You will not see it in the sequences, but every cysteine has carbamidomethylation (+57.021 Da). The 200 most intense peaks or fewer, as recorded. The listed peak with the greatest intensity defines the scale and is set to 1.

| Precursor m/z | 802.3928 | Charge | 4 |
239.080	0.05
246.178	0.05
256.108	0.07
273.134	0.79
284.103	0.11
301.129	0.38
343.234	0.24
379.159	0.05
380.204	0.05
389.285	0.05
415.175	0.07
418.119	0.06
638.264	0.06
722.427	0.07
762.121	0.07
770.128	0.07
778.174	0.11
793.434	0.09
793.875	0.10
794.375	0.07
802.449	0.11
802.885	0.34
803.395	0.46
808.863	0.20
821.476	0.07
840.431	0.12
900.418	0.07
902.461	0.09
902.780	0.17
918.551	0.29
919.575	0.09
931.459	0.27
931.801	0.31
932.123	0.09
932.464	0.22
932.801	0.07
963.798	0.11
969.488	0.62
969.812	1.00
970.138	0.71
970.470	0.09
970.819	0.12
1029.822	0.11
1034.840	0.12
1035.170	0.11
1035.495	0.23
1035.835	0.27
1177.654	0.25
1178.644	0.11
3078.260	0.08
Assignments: 246.178 y2+ +VK; 343.234 y3+ +P; 722.427 y6+ +HNK; 918.551 y8+ +PV; 1177.654 y10+ +MQ; 793.434 y14++; 840.431 y22+++; 902.461 y24+++ +SV; 931.459 y25+++ +S; 969.488 y26+++ +N; 301.129 b2+ +NW; 415.175 b3+ +N; 284.103 b2-NH3+; 273.134 a2+; 380.204 int HNK; 931.801 y25+++ isotope
Proposed peptide: NWNSSVPRSSDFEDSAHLMQPVHNKPVK
Estimated confidence: strong
Mods: none | Formula: C139H212N42O44S | Monoisotopic mass: 3205.5363 Da | Error: +1.8 ppm | Share of listed intensity explained: 40% | Bonds covered: 10 of 27 | Species: Homo sapiens | Measured neutral mass: 3205.542 Da | Stretches of unproven order: N1-W2, S5-V6, P7-D14, S15-L18, M19-Q20, P21-V22, H23-K25, V27-K28

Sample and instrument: The origin of the sample is Homo sapiens. Sample details: strain: U2OS; extract: His10-SUMO-2 conjugate purification (denaturing). Protein cleavage by trypsin. Precursor fragmentation: HCD.